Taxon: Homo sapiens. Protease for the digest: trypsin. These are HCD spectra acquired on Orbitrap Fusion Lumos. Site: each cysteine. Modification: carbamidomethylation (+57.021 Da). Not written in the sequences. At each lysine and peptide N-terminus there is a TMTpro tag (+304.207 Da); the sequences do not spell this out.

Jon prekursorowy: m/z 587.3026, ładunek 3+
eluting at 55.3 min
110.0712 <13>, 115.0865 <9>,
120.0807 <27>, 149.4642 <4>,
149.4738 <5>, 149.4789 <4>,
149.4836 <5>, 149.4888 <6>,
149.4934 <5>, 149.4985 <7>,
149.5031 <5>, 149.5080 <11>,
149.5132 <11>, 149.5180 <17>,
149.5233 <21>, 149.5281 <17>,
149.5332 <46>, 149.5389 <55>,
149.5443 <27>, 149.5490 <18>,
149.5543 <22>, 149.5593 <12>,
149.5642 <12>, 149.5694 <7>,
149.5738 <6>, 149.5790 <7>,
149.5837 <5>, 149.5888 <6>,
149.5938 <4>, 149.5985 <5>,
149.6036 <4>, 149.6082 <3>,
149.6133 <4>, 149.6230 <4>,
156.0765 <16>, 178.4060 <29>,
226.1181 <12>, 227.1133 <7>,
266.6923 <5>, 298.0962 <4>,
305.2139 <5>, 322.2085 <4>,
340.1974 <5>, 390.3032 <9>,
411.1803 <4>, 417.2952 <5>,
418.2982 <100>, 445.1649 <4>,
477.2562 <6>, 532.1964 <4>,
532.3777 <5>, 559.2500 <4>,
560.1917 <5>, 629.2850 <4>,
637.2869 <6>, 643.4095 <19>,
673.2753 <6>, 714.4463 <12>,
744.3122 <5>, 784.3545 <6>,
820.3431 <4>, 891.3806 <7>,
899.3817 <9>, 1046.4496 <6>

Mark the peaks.
- y1, 156.0765
- y2, 227.1133
- y3, 340.1974
- y4, 477.2562
- y5, 637.2869
- y6, 784.3545
- y7, 899.3817
- y8, 1046.4496
- y9²⁺, 559.2500
- b1, 418.2982
- b3, 643.4095
- b4, 714.4463
- a1, 390.3032
- internal-CHL, 411.1803
- internal-FCH, 445.1649
- internal-DFCH, 560.1917
- H immonium, 110.0712
- F immonium, 120.0807
- whole tag, 305.2139

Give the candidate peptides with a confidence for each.
LPQAFDFCHLAH, firm

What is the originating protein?
Nuclear valosin-containing protein-like (NVL, O15381), residues 453 to 464.

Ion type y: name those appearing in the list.
y1, y2, y3, y4, y5, y6, y7, y8 and y9.

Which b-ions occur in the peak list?
b1, b3 and b4.